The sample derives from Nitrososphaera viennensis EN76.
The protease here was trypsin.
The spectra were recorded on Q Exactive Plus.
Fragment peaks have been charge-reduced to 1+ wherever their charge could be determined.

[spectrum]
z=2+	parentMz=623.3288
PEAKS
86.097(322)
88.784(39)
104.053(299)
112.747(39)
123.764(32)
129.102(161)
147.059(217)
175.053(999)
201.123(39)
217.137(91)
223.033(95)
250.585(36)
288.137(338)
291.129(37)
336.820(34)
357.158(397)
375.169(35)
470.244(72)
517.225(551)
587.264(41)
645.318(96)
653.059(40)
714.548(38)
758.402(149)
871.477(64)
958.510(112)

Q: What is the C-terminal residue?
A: That is glycine (G).

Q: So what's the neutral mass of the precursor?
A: 1244.643 Da, the result of (m/z minus 1.00728) times 2.

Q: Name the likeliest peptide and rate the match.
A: (+43.01)-MLSILKPESQG
Match confidence: probable

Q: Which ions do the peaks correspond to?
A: [(291.129, "y3"), (517.225, "y5"), (645.318, "y6"), (758.402, "y7"), (871.477, "y8"), (958.510, "y9"), (175.053, "b1"), (288.137, "b2"), (375.169, "b3"), (357.158, "b3-H2O"), (470.244, "b4-H2O"), (147.059, "a1"), (201.123, "LS internal"), (86.097, "Imm-L/I"), (104.053, "Imm-M")]

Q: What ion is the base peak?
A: The ion b1 accounts for m/z 175.053: the first residue (M), charge 1+.